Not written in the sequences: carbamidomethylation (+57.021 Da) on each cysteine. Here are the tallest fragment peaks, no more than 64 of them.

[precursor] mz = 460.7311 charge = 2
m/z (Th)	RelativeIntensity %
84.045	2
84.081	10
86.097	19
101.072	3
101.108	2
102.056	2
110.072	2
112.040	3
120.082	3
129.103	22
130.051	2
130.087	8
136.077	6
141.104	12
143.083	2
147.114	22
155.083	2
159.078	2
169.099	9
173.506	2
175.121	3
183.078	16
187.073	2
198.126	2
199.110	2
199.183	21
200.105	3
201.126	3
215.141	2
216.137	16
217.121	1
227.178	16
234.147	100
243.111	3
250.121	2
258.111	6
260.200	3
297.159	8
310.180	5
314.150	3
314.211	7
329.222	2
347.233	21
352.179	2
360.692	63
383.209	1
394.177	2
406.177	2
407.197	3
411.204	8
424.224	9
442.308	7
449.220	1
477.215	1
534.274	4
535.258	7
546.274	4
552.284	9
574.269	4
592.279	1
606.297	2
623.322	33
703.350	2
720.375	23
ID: (+42.01)-SAPAQNYK
Probability: 0.99
Formula: C40H61N11O14
Explained intensity: 50%
Bonds covered: 7 of 7
Organism: Saccharomyces cerevisiae
Precursor neutral mass: 919.448 Da
Order taken from the database: none
Fragment matches: 147.114 is y1, 310.180 is y2, 424.224 is y3, 552.284 is y4, 623.322 is y5, 720.375 is y6, 360.692 is y6++, 130.051 is b1, 129.103 is y1-H2O, 130.087 is y1-NH3, 407.197 is y3-NH3, 534.274 is y4-H2O, 535.258 is y4-NH3, 606.297 is y5-NH3, 703.350 is y6-NH3, 352.179 is y6-NH3++, 183.078 is b2-H2O, 102.056 is a1, 297.159 is PAQ internal, 314.150 is AQN internal, 406.177 is QNY internal, 411.204 is PAQN internal, 477.215 is AQNY internal, 574.269 is PAQNY internal, 84.045 is Imm-Q-NH3, 84.081 is Imm-K-NH3, 101.072 is Imm-Q, 101.108 is Imm-K, 136.077 is Imm-Y

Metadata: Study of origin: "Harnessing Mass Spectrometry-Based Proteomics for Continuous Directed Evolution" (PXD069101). Derived from Saccharomyces cerevisiae. Experimental condition: method: nano C18 LC, Orbitrap Fusion DDA, label-free. Peptides were produced with trypsin as the protease. MS/MS fragmentation: HCD.